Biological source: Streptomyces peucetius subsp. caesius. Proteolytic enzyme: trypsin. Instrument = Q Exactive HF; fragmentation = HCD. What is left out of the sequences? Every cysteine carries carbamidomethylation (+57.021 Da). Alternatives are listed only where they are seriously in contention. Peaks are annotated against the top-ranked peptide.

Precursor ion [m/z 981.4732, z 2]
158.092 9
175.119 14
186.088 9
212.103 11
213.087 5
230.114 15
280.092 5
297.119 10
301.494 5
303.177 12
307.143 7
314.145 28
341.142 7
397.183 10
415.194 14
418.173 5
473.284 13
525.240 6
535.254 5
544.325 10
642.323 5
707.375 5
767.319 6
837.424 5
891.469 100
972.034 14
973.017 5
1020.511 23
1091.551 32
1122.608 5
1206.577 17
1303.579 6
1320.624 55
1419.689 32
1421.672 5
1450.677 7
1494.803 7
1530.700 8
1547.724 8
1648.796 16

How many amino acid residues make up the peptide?
It contains 19 residues.

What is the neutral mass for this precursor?
With 1.00728 as the proton mass, (m/z − 1.00728) × 2 = 1960.932 Da.

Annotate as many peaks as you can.
y1: 175.119
y3: 303.177
y5: 473.284
y6: 544.325
y9: 891.469
y10: 1020.511
y11: 1091.551
y12: 1206.577
y13: 1320.624
y14: 1419.689
y16: 1648.796
b2: 186.088
b3: 314.145
b4: 415.194
b6: 642.323
b3-NH3: 297.119
b4-H2O: 397.183
b5-H2O: 525.240
a2: 158.092
int QT-H2O: 212.103
int QT: 230.114

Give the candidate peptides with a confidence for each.
NAQTQVNDAEPSYAGLGAR [99%]